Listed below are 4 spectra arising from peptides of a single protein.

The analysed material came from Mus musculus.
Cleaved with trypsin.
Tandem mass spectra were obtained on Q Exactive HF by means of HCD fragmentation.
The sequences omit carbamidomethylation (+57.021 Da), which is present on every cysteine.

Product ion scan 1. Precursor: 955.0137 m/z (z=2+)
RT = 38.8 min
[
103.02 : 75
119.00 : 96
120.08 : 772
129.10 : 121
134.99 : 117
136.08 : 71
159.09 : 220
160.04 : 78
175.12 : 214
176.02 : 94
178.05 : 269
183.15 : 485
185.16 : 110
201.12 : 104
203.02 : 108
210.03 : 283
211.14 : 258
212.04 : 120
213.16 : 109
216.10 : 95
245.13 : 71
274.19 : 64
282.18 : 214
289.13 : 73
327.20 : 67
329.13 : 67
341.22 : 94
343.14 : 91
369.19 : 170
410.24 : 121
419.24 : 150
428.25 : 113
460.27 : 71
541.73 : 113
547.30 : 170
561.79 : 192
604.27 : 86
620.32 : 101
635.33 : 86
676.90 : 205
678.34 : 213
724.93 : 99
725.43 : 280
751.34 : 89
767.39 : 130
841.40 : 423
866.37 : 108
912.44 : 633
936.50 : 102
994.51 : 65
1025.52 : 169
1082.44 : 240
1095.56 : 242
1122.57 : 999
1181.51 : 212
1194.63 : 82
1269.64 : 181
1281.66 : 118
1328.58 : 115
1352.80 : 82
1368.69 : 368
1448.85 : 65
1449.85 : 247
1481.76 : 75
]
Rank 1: LVNTLSSVTNLFSNPFR
Match confidence: high, 99%
Marked peaks: 120.08 = F immonium | 175.12 = y1 | 185.16 = a2 | 213.16 = b2 | 327.20 = b3 | 410.24 = b4-H2O | 419.24 = y3 | 428.25 = b4 | 620.32 = y5 | 767.39 = y6 | 994.51 = y8 | 1095.56 = y9 | 1194.63 = y10 | 1281.66 = y11 | 1368.69 = y12 | 1481.76 = y13

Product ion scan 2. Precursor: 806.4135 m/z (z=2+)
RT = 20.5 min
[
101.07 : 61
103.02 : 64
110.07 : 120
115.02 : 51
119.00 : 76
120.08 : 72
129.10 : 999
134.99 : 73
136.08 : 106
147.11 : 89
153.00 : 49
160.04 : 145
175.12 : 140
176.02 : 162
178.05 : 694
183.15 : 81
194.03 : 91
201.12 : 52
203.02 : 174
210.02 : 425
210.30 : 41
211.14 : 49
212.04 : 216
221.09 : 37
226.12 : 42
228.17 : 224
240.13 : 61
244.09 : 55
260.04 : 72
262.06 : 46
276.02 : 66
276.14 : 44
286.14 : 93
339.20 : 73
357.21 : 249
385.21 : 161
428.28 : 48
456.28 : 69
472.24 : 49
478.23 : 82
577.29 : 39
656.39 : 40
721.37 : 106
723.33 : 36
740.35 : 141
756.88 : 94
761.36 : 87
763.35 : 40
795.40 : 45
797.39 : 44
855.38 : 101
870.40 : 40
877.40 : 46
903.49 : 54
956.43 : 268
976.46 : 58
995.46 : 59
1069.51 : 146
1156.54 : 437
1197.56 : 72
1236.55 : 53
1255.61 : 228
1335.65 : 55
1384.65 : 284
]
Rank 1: VKEVSLTDYVSSER
Match confidence: high, 99%
Marked peaks: 136.08 = Y immonium | 175.12 = y1 | 211.14 = b2-NH3 | 228.17 = b2 | 339.20 = b3-H2O | 357.21 = b3 | 428.28 = a4 | 456.28 = b4 | 478.23 = y4 | 577.29 = y5 | 723.33 = y6-NH3 | 740.35 = y6 | 756.88 = y13++ | 855.38 = y7 | 956.43 = y8 | 1069.51 = y9 | 1156.54 = y10 | 1255.61 = y11 | 1384.65 = y12

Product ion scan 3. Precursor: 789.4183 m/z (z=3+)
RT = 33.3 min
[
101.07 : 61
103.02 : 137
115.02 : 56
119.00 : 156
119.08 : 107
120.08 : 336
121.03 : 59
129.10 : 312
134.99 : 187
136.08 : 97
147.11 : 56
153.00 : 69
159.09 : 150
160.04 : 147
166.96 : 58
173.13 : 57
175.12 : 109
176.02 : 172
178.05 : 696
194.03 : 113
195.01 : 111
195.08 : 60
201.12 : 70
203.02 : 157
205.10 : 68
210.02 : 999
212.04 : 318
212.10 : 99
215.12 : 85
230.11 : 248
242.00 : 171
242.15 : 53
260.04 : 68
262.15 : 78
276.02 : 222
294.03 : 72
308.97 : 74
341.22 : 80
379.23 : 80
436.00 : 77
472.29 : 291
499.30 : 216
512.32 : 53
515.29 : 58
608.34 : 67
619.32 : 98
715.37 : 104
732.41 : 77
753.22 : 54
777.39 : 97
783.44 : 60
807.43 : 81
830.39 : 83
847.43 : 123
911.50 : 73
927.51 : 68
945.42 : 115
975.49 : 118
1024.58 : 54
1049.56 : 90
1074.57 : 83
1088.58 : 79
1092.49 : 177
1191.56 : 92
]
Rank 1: TQPPAISLNNLELQDLM[+15.9949]PISR
Match confidence: high, 99%
Marked peaks: 101.07 = Q immonium | 175.12 = y1 | 212.10 = b2-H2O | 230.11 = b2 | 262.15 = y2 | 472.29 = y4 | 608.34 = b6 | 619.32 = y5 | 715.37 = y6-NH3 | 732.41 = y6 | 847.43 = y7 | 911.50 = y8-CH4SO | 975.49 = y8 | 1024.58 = y9-CH4SO | 1088.58 = y9

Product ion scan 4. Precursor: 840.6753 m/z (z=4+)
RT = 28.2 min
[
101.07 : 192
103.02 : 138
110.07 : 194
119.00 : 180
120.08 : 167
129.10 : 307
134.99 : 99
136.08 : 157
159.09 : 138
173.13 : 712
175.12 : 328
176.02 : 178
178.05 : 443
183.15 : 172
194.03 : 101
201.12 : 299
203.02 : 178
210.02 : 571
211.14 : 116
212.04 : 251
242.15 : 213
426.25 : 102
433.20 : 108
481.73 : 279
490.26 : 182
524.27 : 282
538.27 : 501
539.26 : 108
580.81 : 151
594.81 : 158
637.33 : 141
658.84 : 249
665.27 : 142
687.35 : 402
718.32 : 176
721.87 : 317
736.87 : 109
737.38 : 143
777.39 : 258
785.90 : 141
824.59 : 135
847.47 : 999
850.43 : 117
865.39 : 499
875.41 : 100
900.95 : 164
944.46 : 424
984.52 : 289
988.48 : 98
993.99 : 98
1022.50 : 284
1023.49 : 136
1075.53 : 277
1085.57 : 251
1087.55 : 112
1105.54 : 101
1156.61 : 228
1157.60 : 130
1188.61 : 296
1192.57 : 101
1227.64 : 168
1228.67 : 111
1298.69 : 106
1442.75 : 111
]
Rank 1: TVGADHHFPIIQGVSTEQGSAAATHPLFSLDR
Match confidence: high, 99%
Marked peaks: 101.07 = Q immonium | 110.07 = H immonium | 120.08 = F immonium | 173.13 = a2 | 175.12 = y1 | 183.15 = PI-CO internal | 201.12 = b2 | 211.14 = PI internal | 242.15 = IQ internal | 433.20 = b8++ | 481.73 = b9++ | 490.26 = y4 | 524.27 = y15+++ | 538.27 = b10++ | 594.81 = b11++ | 637.33 = y5 | 658.84 = b12++ | 687.35 = b13++ | 718.32 = b7 | 721.87 = y14++ | 777.39 = y15-NH3++ | 785.90 = y15++ | 847.47 = y7 | 850.43 = y16++ | 865.39 = b8 | 900.95 = y17++ | 944.46 = y18++ | 984.52 = y8 | 993.99 = y19++ | 1022.50 = y20++ | 1075.53 = b10 | 1085.57 = y9 | 1156.61 = y10 | 1188.61 = b11 | 1227.64 = y11 | 1298.69 = y12 | 1442.75 = y14

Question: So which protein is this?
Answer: 85/88 kDa calcium-independent phospholipase A2 (Pla2g6, P97819).

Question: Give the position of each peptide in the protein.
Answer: LVNTLSSVTNLFSNPFR (7-23), VKEVSLTDYVSSER (24-37), TVGADHHFPIIQGVSTEQGSAAATHPLFSLDR (408-439), TQPPAISLNNLELQDLMPISR (440-460).

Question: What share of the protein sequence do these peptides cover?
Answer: Residue count: 84 covered of 807 total (10%).